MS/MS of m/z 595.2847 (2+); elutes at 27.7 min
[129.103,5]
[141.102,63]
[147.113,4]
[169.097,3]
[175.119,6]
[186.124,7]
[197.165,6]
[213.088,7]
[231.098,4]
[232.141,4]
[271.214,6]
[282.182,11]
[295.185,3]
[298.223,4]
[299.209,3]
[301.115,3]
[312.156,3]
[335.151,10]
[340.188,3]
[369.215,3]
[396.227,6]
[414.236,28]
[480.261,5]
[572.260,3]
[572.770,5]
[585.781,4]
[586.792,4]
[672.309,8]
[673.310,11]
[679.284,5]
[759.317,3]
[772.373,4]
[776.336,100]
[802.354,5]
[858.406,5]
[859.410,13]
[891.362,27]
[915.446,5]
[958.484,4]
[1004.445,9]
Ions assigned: {"y7": 776.336, "b3": 414.236, "y8": 891.362, "b2-17": 282.182, "y2": 335.151, "y9": 1004.445, "int(DP)": 213.088, "b3-18": 396.227, "a2": 271.214, "y1": 175.119, "y6": 679.284, "y7-17": 759.317, "b2": 299.209}
Best match: K(+57.02)LDPGSAEC(+57.02)R
Estimated confidence: more likely than not
Close rivals: (+57.02)-KLDPGSAEC(+57.02)R [less likely]

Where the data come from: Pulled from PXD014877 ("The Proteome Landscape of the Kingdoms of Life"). Sample conditions: organism: Gallus gallus; fraction: high-pH fraction 7. Proteolysis was carried out with trypsin. Mass spectrometer Q Exactive, fragmentation HCD.